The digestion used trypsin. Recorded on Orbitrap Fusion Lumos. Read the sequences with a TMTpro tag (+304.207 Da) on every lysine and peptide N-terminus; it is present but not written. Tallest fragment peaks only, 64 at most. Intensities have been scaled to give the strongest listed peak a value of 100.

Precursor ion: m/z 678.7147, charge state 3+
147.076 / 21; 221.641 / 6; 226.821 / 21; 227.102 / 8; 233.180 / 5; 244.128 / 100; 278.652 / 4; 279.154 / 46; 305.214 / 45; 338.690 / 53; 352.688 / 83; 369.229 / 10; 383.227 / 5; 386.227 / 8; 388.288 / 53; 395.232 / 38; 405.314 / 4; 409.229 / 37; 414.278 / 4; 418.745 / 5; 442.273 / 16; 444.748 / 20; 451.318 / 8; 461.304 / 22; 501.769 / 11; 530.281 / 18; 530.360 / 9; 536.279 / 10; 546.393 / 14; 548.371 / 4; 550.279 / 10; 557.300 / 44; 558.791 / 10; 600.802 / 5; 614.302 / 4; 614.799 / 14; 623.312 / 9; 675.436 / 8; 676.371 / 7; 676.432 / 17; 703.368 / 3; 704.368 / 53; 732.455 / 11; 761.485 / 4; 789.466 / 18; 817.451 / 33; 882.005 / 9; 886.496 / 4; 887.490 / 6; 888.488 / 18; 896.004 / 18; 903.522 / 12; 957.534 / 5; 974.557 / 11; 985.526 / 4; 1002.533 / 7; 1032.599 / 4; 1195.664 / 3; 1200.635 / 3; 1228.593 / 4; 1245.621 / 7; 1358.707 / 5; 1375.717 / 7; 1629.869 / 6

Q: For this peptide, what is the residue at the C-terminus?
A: That is glutamine (Q).

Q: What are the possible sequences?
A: HDFIANGGELKPQ (almost certain, 99%)

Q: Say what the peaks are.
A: 244.13 (y2), 352.69 (b3++), 704.37 (b3), 279.15 (b2++), 305.21 (tag ion), 557.30 (b2), 409.23 (b4++), 817.45 (b4), 147.08 (y1), 444.75 (b5++), 888.49 (b5), 530.28 (b7++), 896.00 (b11++), 676.43 (y3), 442.27 (b1), 614.80 (b9-NH3++), 546.39 (int(LK)), 501.77 (b6++), 732.46 (int(GELK)), 558.79 (b8++), 550.28 (b8-NH3++), 623.31 (b9++), 530.36 (int(KP)), 227.10 (y2-NH3), 675.44 (int(ELK)), 1245.62 (b9), 1002.53 (b6), 676.37 (a3), 221.64 (b1++), 887.49 (b11-NH3++), 1358.71 (b10), 1228.59 (b9-NH3), 414.28 (a1), 1032.60 (y7), 614.30 (b9-H2O++)